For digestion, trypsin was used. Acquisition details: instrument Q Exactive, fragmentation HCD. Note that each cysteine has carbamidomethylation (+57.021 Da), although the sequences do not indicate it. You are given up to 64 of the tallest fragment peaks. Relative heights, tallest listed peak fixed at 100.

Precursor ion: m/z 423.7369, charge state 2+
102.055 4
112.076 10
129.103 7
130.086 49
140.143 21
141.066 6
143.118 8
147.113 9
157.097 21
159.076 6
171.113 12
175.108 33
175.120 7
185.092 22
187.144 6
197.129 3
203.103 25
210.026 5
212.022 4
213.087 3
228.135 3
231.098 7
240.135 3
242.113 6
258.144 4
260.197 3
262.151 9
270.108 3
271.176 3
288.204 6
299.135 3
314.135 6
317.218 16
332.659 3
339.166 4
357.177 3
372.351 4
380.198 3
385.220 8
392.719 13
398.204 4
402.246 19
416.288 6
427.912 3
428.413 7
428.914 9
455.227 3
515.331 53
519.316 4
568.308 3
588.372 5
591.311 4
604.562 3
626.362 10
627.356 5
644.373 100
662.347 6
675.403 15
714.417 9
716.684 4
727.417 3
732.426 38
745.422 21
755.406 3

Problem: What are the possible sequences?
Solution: TTELNLR (prob. 99%)

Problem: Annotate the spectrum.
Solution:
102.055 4 Imm-E
112.076 10 unknown
129.103 7 unknown
130.086 49 unknown
140.143 21 unknown
141.066 6 unknown
143.118 8 unknown
147.113 9 unknown
157.097 21 unknown
159.076 6 unknown
171.113 12 unknown
175.108 33 a2
175.120 7 y1
185.092 22 b2-18
187.144 6 unknown
197.129 3 unknown
203.103 25 b2
210.026 5 unknown
212.022 4 unknown
213.087 3 internal TE-18
228.135 3 internal LN
231.098 7 internal TE
240.135 3 unknown
242.113 6 unknown
258.144 4 unknown
260.197 3 unknown
262.151 9 unknown
270.108 3 unknown
271.176 3 y2-17
288.204 6 y2
299.135 3 unknown
314.135 6 b3-18
317.218 16 unknown
332.659 3 unknown
339.166 4 internal ELN-18
357.177 3 internal ELN
372.351 4 unknown
380.198 3 unknown
385.220 8 y3-17
392.719 13 unknown
398.204 4 unknown
402.246 19 y3
416.288 6 unknown
427.912 3 unknown
428.413 7 unknown
428.914 9 unknown
455.227 3 unknown
515.331 53 y4
519.316 4 unknown
568.308 3 unknown
588.372 5 unknown
591.311 4 unknown
604.562 3 unknown
626.362 10 y5-18
627.356 5 unknown
644.373 100 y5
662.347 6 unknown
675.403 15 unknown
714.417 9 unknown
716.684 4 unknown
727.417 3 y6-18
732.426 38 unknown
745.422 21 y6
755.406 3 unknown
Probable co-eluting peptide: LGSATVGLK (2+), giving y1 (147.113) | b2 (171.113) | b3 (258.144) | y2 (260.197) | y3 (317.218) | y4 (416.288) | y6 (588.372) | y7 (675.403) | y8 (732.426)